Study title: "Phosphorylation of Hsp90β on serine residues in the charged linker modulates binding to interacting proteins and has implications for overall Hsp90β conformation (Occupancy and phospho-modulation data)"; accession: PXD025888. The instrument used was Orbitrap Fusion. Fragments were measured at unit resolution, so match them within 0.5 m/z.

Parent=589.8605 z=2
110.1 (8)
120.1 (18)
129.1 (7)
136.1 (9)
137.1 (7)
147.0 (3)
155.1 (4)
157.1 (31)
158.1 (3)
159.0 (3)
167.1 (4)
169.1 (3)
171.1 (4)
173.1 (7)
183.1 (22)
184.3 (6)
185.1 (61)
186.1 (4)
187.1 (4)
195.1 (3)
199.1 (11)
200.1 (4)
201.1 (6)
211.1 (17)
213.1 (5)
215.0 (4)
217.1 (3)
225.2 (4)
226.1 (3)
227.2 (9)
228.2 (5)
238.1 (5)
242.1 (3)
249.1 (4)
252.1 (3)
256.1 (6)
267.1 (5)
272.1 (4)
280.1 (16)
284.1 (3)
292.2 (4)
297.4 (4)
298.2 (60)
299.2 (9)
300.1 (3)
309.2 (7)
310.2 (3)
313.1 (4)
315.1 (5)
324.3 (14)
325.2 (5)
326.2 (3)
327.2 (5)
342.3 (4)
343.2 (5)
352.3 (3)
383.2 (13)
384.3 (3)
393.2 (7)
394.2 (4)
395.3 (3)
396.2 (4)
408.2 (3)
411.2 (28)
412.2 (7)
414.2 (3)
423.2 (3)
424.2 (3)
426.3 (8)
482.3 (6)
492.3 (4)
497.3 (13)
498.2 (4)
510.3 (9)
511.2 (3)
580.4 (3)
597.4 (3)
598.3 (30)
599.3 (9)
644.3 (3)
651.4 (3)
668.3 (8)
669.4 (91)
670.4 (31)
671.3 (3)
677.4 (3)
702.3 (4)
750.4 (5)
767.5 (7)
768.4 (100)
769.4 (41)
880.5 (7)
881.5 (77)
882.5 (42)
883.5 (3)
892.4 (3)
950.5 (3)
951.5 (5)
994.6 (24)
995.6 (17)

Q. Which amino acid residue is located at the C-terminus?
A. Arginine, written R.

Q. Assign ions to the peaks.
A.
  256.1 y2 +AR(+10)
  327.2 y3 +A
  426.3 y4 +V
  497.3 y5 +A
  598.3 y6 +T
  669.4 y7 +A
  768.4 y8 +V
  881.5 y9 +L
  298.2 b3 +SPI
  411.2 b4 +L
  510.3 b5 +V
  238.1 y2-H2O
  309.2 y3-H2O
  408.2 y4-H2O
  651.4 y7-H2O
  750.4 y8-H2O
  280.1 b3-H2O
  393.2 b4-H2O
  492.3 b5-H2O
  157.1 a2
  383.2 a4
  482.3 a5
  185.1 y1 or b2
  994.6 y10 or b11
  412.2 b4 13C
  498.2 y5 13C
  511.2 b5 13C
  599.3 y6 13C
  670.4 y7 13C
  769.4 y8 13C
  882.5 y9 13C

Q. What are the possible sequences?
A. SPILVATAVAAR(+10) (prob. 99%)

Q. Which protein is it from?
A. ATP-dependent RNA helicase DDX3X (DDX3X, O00571), residues 492 to 503 (not unique: other genes encoding it, 1).

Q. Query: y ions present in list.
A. y2, y3, y4, y5, y6, y7, y8 and y9.

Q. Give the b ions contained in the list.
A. b3, b4 and b5.